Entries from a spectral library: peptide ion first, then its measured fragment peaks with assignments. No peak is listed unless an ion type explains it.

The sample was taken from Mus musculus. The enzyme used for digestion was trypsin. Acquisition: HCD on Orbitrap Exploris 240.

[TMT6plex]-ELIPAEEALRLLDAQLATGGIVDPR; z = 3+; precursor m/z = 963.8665
112.085;1 imm. R-NH3
158.090;1 y1-NH3
175.116;14 y1
230.166;4 cleaved tag
254.157;3 y2-H2O
255.141;7 y2-NH3
272.167;100 y2
298.135;1 internal PAE
331.213;3 a1
359.207;13 b1
427.176;1 internal PAEE
444.294;4 a2
472.289;24 b2
557.376;4 a3
585.371;20 b3
676.382;2 b10(2+)
753.460;2 b5
846.975;5 b13(2+)
847.477;6 b13(2+)+i
882.499;3 b6
946.523;2 b15(2+)
947.025;5 b15(2+)+i
1011.539;2 b7
1082.575;1 b8
1197.645;2 y12
1538.833;1 y15
Est. probability: 0.99

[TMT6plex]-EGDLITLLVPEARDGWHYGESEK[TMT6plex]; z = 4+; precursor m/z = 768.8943
110.070;69 imm. H
136.074;27 imm. Y
187.141;10 internal IT-CO
197.125;9 internal VP
215.136;13 internal IT
227.099;10 internal PE
230.166;55 cleaved tag
328.218;8 internal LIT
376.270;43 y1
505.310;16 y2
531.253;69 b3
569.258;38 internal PEARD
592.341;33 y3
644.335;100 b4
721.383;16 y4
729.421;9 a5
757.416;59 b5
778.401;56 y5
832.391;10 y12(2+)
832.894;15 y12(2+)+i
840.452;68 b6-H2O
858.462;78 b6
876.479;9 b14(2+)
876.978;14 b14(2+)+i
941.460;44 y6
945.436;37 y14(2+)
953.536;12 b7-H2O
971.545;39 b7
994.975;13 y15(2+)
995.471;20 y15(2+)+i
1078.523;7 y7
1084.625;22 b8
1183.691;10 b9
1321.613;28 y9
Est. probability: 0.99

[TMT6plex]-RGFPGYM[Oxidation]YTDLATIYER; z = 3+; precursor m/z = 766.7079
120.079;11 imm. F
136.074;100 imm. Y
158.090;7 y1-NH3
175.116;42 y1
230.166;27 cleaved tag
265.114;7 internal YT
287.130;8 y2-NH3
293.108;7 internal YE
295.680;10 b3(2+)
372.716;20 b5(2+)
450.191;14 y3-NH3
454.245;47 b6(2+)
467.218;18 y3
527.762;26 b7(2+)
562.358;14 a3
573.326;33 b3-NH3
580.300;14 y4
590.352;11 b3
681.344;45 y5
716.430;7 a5
717.327;31 b10(2+)
727.397;26 b5-NH3
744.423;30 b5
745.373;10 prec-CH4SO(3+)
752.380;61 y6
809.387;7 b12(2+)
865.463;67 y7
879.487;36 a6
890.456;14 b6-NH3
907.485;20 b6
980.487;54 y8
990.519;17 b7-CH4SO
1054.515;8 b7
1081.534;52 y9
1244.589;22 y10
1327.632;12 y11-CH4SO
1369.652;12 b10-CH4SO
Est. probability: 0.99

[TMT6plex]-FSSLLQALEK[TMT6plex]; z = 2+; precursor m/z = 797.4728
120.079;42 imm. F
230.166;100 cleaved tag
376.269;55 y1
551.298;14 b3
664.377;23 b4
672.412;13 y4-NH3
777.456;23 b5
905.519;15 b6
976.548;14 b7
Est. probability: 0.99

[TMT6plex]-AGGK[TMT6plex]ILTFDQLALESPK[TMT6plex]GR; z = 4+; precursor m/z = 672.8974
120.079;14 imm. F
175.116;12 y1
230.166;47 cleaved tag
273.208;6 a1
301.203;11 b1
343.724;7 y4(2+)
386.752;11 b4(2+)
387.239;37 y5(2+)
443.293;25 b5(2+)
499.834;35 b6(2+)
541.352;8 b7-H2O(2+)
543.818;8 y8(2+)
550.357;33 b7(2+)
600.359;9 y9(2+)
623.891;15 b8(2+)
655.875;14 y10-NH3(2+)
664.388;27 y10(2+)
668.641;6 prec-NH3(4+)
669.415;19 y4-NH3
681.402;100 b9(2+)
686.439;15 y4
745.430;73 b10(2+)
756.443;16 y5-NH3
773.469;24 y5
795.432;8 y12(2+)
796.792;7 y18(3+)
801.972;25 b11(2+)
837.490;25 b12(2+)
845.956;10 y13(2+)
885.483;14 y6-NH3
902.509;25 y6
959.047;9 y15(2+)
998.563;9 y7-NH3
1015.593;27 y7
1069.604;9 y8-NH3
1086.629;37 y8
1199.711;11 y9
1327.767;6 y10
1442.791;7 y11
Est. probability: 0.99